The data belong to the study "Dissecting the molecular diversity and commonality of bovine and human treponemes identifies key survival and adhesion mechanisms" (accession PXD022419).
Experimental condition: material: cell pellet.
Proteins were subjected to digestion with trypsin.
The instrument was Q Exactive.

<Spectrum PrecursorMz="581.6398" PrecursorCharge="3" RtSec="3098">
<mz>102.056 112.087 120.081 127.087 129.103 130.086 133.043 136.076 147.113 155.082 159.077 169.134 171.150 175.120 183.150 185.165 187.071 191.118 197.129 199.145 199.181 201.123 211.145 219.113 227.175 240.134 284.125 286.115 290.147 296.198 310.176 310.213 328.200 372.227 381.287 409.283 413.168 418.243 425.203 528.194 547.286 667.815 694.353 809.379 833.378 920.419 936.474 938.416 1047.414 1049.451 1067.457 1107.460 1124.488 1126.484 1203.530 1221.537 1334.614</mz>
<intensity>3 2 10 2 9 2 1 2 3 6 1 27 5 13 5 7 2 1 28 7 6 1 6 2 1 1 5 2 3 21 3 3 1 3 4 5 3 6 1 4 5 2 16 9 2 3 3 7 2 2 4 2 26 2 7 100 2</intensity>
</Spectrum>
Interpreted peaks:
- imm E, 102.056
- imm R-NH3, 112.087
- imm F, 120.081
- internal PG-CO, 127.087
- internal PG, 155.082
- internal GE-CO, 159.077
- internal PV-CO, 169.134
- internal VV-CO, 171.150
- y1, 175.120
- a2, 183.150
- internal GE, 187.071
- internal PV, 197.129
- internal VV, 199.145
- b2, 211.145
- internal PGE, 284.125
- y2, 290.147
- internal PVV, 296.198
- b3, 310.213
- a4, 381.287
- b4, 409.283
- internal PGEE, 413.168
- y3, 418.243
- internal PGEED, 528.194
- y4, 547.286
- y11²⁺, 667.815
- y5, 694.353
- y6, 809.379
- y7-H2O, 920.419
- y7, 938.416
- y8-H2O, 1049.451
- y8, 1067.457
- y9-NH3, 1107.460
- y9, 1124.488
- y10-H2O, 1203.530
- y10, 1221.537
- y11, 1334.614
Proposed peptides:
1. IPVVIPGEEDFEKDR 0.99
Modified residues: none
Calculated monoisotopic mass: 1741.8887 Da
Precursor error: +5.1 ppm
Protein: DEAD/DEAH box helicase (HMPREF9195_00207, A0AA87NS39)
Residues the ladder does not order: I1-P2